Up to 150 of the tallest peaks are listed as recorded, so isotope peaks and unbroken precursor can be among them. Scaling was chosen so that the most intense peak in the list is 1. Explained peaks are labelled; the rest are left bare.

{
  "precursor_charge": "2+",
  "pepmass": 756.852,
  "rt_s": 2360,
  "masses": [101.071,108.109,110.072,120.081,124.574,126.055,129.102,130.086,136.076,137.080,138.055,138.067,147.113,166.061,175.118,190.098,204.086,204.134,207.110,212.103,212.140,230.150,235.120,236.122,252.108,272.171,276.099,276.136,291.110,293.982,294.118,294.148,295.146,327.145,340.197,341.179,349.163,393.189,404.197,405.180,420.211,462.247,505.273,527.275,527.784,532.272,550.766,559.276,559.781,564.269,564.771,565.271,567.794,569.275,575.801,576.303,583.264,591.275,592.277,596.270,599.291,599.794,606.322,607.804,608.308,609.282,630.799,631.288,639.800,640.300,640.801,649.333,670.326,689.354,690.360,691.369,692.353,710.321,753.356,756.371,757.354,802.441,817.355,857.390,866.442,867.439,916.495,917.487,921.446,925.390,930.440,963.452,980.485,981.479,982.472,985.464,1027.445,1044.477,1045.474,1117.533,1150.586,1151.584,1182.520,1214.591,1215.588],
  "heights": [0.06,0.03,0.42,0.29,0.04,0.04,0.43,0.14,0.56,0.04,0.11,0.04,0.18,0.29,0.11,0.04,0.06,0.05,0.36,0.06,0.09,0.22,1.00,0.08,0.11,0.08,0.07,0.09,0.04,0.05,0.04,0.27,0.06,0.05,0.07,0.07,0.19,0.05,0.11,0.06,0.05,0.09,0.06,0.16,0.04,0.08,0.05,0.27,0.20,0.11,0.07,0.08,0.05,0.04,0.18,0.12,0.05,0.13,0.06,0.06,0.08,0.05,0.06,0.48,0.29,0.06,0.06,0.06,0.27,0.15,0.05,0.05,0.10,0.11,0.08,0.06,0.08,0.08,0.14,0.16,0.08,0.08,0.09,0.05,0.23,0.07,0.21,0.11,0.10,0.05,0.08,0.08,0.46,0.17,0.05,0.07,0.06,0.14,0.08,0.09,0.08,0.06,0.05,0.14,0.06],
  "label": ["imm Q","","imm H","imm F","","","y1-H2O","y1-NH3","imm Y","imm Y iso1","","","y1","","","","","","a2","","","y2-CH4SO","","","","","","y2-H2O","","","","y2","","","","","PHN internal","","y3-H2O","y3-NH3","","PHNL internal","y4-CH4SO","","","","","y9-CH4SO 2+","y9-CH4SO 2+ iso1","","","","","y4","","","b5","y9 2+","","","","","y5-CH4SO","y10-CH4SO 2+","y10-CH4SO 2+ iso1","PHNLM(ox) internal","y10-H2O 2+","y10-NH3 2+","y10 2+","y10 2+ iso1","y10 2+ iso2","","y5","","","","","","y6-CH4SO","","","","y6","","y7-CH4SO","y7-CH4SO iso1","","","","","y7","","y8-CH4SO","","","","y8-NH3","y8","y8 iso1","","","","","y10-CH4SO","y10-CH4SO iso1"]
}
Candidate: AYPHNLM(ox)TFQM(ox)K
Probability correct: 99%
Monoisotopic mass: 1511.6901 Da; Bond coverage: 9 of 11; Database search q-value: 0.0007; Taxon: Homo sapiens; Neutral mass: 1511.689 Da; Order taken from the database: A1-Y2, F9-Q10

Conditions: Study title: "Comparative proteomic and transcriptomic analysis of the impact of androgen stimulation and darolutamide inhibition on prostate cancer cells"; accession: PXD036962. Origin (species): Homo sapiens. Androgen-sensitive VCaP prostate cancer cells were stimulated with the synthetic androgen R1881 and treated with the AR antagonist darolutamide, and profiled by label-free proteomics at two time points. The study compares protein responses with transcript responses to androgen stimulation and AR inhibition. Recorded for this sample: strain: VCaP; material: prostate cancer cell line. Protease for the digest: trypsin. The fragmentation method was HCD, and the measurements were made on Q Exactive Plus.